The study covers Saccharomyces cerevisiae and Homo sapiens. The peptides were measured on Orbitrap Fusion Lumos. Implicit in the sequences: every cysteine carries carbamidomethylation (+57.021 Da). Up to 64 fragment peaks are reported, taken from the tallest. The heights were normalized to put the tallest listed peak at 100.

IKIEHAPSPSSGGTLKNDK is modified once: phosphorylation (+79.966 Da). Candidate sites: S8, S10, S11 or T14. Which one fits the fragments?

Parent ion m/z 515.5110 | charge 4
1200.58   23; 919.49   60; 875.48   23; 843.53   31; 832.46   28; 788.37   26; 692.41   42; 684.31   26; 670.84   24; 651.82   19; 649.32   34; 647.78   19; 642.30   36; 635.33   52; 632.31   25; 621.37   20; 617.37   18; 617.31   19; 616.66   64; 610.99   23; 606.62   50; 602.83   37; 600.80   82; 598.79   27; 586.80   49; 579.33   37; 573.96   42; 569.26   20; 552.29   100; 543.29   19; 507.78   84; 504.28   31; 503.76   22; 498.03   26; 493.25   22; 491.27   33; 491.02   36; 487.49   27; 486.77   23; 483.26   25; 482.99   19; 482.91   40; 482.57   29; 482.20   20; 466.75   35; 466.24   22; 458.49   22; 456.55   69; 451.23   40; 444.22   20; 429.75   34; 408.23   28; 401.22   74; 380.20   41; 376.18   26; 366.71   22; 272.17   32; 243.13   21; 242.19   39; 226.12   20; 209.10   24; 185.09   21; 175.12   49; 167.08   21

The site is S8: IKIEHAPS[+79.9663]PSSGGTLKNDK. Localization to S8 is in line with y10++ at 503.76 and y11++ at 552.29; localization to S10 is not. Checked against y10++ at 503.76, y11++ at 552.29 and y9 at 919.49: S8 fits, no fit for S11. Evidence: y11++ at 552.29, y8 at 832.46 and y9 at 919.49. Fits S8. Does not fit T14.

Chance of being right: 95%
Explained peaks: 167.08 int(PS-H2O); 185.09 int(PS); 209.10 int(HA); 242.19 b2; 243.13 int(IE); 376.18 y3; 380.20 int(IEH); 429.75 b8-H3PO4++; 451.23 int(IEHA); 456.55 y13+++; 491.02 prec-H3PO4++++; 491.27 prec-H3PO4++++ iso1; 503.76 y10++; 504.28 y4; 543.29 y11-H2O++; 552.29 y11++; 586.80 y12-H3PO4++; 606.62 y17+++; 617.37 y5; 621.37 b5; 635.33 y13-H3PO4++; 649.32 y18+++; 670.84 y14-H3PO4++; 684.31 y13++; 692.41 b6; 788.37 y15++; 832.46 y8; 919.49 y9